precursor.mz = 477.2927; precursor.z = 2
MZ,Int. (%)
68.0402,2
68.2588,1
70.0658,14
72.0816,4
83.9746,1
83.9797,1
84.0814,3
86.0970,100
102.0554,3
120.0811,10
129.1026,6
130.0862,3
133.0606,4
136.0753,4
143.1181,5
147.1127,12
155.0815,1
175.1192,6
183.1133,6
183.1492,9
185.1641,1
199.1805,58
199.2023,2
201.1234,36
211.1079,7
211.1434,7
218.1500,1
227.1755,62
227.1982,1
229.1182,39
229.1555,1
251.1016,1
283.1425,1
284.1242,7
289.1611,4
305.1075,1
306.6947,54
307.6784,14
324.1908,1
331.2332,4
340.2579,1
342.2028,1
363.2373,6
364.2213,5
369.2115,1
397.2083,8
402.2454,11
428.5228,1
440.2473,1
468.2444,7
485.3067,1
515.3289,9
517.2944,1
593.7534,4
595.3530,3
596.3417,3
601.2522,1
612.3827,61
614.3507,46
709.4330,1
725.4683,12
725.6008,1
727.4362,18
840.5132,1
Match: EVLPLLNR
Confidence: confident
Chemical formula: C43H76N12O12
Precursor mass error: +0.3 ppm
Intensity explained: 72%
From protein: 10 kDa heat shock protein, mitochondrial (PSYICH_LOCUS2647, A0A9P0CJL6)
Residues: 18-25
Protein's organism: Psylliodes chrysocephalus
Observed mass: 952.571 Da
Order taken from the database: E1-V2
Ions assigned: 86.0970 (immonium L/I); 227.1755 (int(LL)); 612.3827 (y5); 199.1805 (int(LL-CO)); 306.6947 (y5^2); 229.1182 (b2); 201.1234 (a2); 70.0658 (immonium P); 725.4683 (y6); 402.2454 (y3); 183.1492 (int(LP-CO)); 515.3289 (y4); 211.1079 (b2-H2O); 211.1434 (int(LP)); 363.2373 (y6^2); 175.1192 (y1); 72.0816 (immonium V); 289.1611 (y2); 595.3530 (y5-NH3); 102.0554 (a1); 324.1908 (b3-H2O); 342.2028 (b3)

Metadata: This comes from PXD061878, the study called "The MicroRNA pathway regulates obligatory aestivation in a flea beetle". Sample from Psylliodes chrysocephalus. Conditions of this sample: material: whole body, adult females (pool of 4). The protease here was trypsin. Fragmentation: HCD; instrument: Q Exactive.